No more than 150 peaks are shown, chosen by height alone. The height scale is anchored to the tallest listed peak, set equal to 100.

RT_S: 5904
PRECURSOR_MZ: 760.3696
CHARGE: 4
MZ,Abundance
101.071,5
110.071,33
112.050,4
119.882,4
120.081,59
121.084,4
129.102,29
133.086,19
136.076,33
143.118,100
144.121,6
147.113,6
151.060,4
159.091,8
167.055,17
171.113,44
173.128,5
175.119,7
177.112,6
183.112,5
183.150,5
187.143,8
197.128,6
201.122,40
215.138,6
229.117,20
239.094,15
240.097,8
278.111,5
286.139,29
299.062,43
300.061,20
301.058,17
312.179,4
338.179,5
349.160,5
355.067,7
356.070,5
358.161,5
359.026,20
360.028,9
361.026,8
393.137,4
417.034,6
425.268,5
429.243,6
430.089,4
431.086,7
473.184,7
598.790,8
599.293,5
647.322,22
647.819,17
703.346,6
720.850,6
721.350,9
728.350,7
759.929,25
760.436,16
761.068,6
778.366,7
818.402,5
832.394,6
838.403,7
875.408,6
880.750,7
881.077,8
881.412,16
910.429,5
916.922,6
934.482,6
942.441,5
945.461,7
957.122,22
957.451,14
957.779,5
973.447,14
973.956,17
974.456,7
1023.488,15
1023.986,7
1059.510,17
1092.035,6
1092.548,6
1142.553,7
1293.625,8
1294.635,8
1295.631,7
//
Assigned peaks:
175.119  y1
312.179  y2
703.346  y5
832.394  y6
945.461  y7
1059.510  y8
598.790  y9++
1293.625  y10
647.322  y10++
720.850  y11++
778.366  y12++
916.922  y14++
973.447  y15++
880.750  y21+++
171.113  b2
286.139  b3
143.118  a2
187.143  internal IT-CO
197.128  internal IT-H2O
201.122  internal LD-CO
215.138  internal IT
229.117  internal LD
278.111  internal NY
338.179  internal THV
349.160  internal PHN
358.161  internal DIE
393.137  internal NYD
473.184  internal DIED
110.071  immonium H
120.081  immonium F
136.076  immonium Y
121.084  immonium F iso1
144.121  a2 iso1
599.293  y9++ iso1
647.819  y10++ iso1
721.350  y11++ iso1
881.077  y21+++ iso1
881.412  y21+++ iso2
973.956  y15++ iso1
974.456  y15++ iso2
1294.635  y10 iso1
1295.631  y10 iso2
Top candidate: GLDIEDITHVINYDFPHNIEEYVHR
Estimated confidence: 99%
Competing matches: -
Theoretical neutral mass: 3037.4570 Da
Error: -2.5 ppm
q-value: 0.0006
Protein: RNA helicase (Dmel\CG7878, Q7K4L8)
Protein's organism: Drosophila melanogaster
Precursor neutral mass: 3037.449 Da
Order not fixed by the main ion series: G1-L2, E5-V10, N12-Y13, E21-V23

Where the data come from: Organism of origin: Drosophila melanogaster. Proteins were cut into peptides with trypsin. Recorded with HCD fragmentation (instrument: Q Exactive).